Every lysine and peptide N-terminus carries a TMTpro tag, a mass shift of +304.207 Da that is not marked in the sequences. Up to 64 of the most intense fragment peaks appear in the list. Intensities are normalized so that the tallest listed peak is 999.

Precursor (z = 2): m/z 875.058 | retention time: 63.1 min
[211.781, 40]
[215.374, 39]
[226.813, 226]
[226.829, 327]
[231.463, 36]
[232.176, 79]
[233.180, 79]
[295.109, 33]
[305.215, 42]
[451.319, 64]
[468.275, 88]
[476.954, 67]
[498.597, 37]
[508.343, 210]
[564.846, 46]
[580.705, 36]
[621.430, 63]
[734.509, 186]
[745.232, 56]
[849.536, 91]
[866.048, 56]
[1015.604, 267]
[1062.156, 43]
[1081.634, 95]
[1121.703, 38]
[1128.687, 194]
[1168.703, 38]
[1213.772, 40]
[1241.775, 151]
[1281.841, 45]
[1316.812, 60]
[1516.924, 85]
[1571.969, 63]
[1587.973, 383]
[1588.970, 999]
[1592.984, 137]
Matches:
1) YKDLIGK (0.75)
2) YKDILGK (0.20)
Mass alone cannot separate the I and L versions.
Annotated peaks (top candidate): 305.215: tag ion; 451.319: y1; 468.275: b1; 508.343: y2; 564.846: b4++; 621.430: y3; 734.509: y4; 849.536: y5; 866.048: p-H2O++; 1015.604: b3; 1128.687: b4; 1213.772: a5; 1241.775: b5; 1281.841: y6

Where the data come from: Proteolysis: trypsin. Data were collected on Orbitrap Fusion Lumos.